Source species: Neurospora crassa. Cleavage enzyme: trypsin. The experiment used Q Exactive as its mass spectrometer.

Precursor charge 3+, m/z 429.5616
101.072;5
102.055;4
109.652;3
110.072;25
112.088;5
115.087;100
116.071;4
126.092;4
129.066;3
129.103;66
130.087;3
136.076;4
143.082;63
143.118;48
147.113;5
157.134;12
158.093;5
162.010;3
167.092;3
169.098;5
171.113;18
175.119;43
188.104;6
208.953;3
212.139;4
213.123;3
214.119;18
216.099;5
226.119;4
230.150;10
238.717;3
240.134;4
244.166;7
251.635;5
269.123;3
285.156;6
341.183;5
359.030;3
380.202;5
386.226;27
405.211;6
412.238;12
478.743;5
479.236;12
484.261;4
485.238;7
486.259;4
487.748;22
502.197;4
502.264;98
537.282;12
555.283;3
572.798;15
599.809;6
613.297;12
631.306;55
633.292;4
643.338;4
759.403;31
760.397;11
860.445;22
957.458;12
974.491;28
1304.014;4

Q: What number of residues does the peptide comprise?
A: A total of 12 residues.

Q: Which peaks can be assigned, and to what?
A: 175.119 [y1 +R], 405.211 [y3 +TE], 502.264 [y4 +P], 251.635 [y4++], 631.306 [y5 +E], 759.403 [y6 +K], 380.202 [y6++], 860.445 [y7 +T], 974.491 [y8 +N], 487.748 [y8++], 537.282 [y9++ +V], 572.798 [y10++ +A], 143.082 [b2 +AA], 214.119 [b3 +A], 158.093 [y1-NH3], 484.261 [y4-H2O], 485.238 [y4-NH3], 613.297 [y5-H2O], 957.458 [y8-NH3], 478.743 [y8-H2O++], 479.236 [y8-NH3++], 599.809 [y11-NH3++], 115.087 [a2], 143.118 [internal AV-CO], 171.113 [internal AV], 188.104 [internal NT-CO], 212.139 [internal TK-H2O], 216.099 [internal NT], 230.150 [internal TK], 285.156 [internal AVN], 102.055 [imm(E)], 112.088 [imm(R-NH3)]

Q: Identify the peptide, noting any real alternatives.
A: {"AAAVNTKEPTER": 0.99}

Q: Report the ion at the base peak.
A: For m/z 115.087, the assignment is a2: the first 2 residues (AA), charge 1+, minus CO.

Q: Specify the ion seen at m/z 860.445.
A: The ion y7 gives the peak at m/z 860.445; it corresponds to the last 7 residues (TKEPTER), charge 1+.